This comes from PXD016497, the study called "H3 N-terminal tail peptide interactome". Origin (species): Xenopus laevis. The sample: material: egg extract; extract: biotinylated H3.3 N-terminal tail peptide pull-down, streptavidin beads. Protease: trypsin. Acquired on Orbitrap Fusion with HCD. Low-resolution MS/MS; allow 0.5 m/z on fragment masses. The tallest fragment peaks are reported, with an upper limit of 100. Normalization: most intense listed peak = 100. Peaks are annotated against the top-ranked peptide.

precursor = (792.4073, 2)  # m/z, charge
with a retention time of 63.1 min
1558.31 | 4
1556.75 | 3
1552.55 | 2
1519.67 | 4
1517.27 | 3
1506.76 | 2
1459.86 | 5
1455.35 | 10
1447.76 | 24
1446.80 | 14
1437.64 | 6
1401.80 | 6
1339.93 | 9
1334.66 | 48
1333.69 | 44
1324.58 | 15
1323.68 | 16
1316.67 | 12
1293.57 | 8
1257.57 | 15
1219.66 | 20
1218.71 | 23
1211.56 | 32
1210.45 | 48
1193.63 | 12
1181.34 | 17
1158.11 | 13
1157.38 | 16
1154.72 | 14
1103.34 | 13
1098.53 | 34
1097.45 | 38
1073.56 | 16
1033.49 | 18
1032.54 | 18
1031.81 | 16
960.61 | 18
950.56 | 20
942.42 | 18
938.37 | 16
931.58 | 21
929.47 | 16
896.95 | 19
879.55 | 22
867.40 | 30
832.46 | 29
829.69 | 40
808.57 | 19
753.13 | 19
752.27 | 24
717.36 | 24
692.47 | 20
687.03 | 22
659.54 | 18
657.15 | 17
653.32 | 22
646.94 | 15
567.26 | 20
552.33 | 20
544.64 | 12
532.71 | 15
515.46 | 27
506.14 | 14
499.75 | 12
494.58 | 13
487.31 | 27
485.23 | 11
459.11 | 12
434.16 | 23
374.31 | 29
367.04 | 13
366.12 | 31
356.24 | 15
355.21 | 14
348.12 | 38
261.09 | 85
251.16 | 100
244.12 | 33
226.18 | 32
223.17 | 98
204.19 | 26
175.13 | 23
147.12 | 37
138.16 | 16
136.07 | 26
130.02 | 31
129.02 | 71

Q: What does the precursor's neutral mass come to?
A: From (m/z − 1.00728) × 2 we get 1582.800 Da.

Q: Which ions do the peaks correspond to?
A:
y1: 147.12
y2: 261.09
y3: 374.31
y4: 487.31
y6: 717.36
y7: 832.46
y8: 931.58
y9: 1032.54
y10: 1218.71
y11: 1333.69
y12: 1446.80
b2: 251.16
b3: 366.12
b4: 552.33
b5: 653.32
b6: 752.27
b7: 867.40
b7++: 434.16
b9: 1097.45
b10: 1210.45
b11: 1323.68
b12: 1437.64
y1-H2O: 129.02
y2-NH3: 244.12
y3-H2O: 356.24
y11-NH3: 1316.67
b3-H2O: 348.12
a2: 223.17
b10 M+1: 1211.56
y10 M+1: 1219.66
b11 M+1: 1324.58

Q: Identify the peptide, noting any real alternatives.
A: HLDWTVDTELLNK
Match probability: 99%

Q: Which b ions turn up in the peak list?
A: b2, b3, b4, b5, b6, b7, b9, b10, b11 and b12.

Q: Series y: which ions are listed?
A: y1, y2, y3, y4, y6, y7, y8, y9, y10, y11 and y12.

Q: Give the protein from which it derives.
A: 26S proteasome non-ATPase regulatory subunit 6 (psmd6.S, Q5XGT1), residues 60 to 72.